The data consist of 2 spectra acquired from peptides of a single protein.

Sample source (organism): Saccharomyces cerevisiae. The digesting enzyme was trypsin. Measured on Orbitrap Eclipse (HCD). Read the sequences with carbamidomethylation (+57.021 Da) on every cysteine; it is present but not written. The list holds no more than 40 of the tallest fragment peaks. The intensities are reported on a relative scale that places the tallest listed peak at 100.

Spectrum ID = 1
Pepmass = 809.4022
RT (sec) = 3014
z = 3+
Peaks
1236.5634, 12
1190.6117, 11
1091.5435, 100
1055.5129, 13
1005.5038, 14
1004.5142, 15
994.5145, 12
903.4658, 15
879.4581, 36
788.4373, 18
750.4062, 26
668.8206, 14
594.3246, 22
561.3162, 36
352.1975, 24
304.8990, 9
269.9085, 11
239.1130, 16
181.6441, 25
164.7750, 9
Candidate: THILEGVENENVSTDNISLWR
Conf.: very high, 99%
Alternatives: none close
Fragment matches: 1091.5435 [y9+] | 561.3162 [y4+] | 879.4581 [b8+] | 750.4062 [b7+] | 352.1975 [b3+] | 594.3246 [b5+] | 788.4373 [y6+] | 239.1130 [b2+] | 903.4658 [y7+] | 1004.5142 [y8+] | 1190.6117 [y10+]

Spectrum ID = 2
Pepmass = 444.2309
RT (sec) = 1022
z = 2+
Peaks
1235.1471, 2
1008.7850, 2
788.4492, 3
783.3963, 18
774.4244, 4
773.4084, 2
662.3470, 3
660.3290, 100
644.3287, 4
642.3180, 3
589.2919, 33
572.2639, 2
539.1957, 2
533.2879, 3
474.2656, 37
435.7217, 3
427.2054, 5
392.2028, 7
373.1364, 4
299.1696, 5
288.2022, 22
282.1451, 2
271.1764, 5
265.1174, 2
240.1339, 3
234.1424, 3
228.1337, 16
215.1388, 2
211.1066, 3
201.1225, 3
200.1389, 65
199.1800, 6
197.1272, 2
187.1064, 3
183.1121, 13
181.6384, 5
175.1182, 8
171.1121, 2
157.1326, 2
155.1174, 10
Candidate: NLADGEIR
Conf.: very high, 99%
Alternatives: none close
Fragment matches: 660.3290 [y6+] | 200.1389 [a2+] | 474.2656 [y4+] | 589.2919 [y5+] | 288.2022 [y2+] | 228.1337 [b2+] | 175.1182 [y1+] | 299.1696 [b3+] | 271.1764 [a3+] | 373.1364 [internal ADGE] | 642.3180 [y6-H2O+] | 211.1066 [b2-NH3+] | 435.7217 [p-NH3++] | 282.1451 [b3-NH3+] | 773.4084 [y7+] | 572.2639 [y5-NH3+]

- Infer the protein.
  Phospholipid-transporting ATPase DNF1 (DNF1, P32660).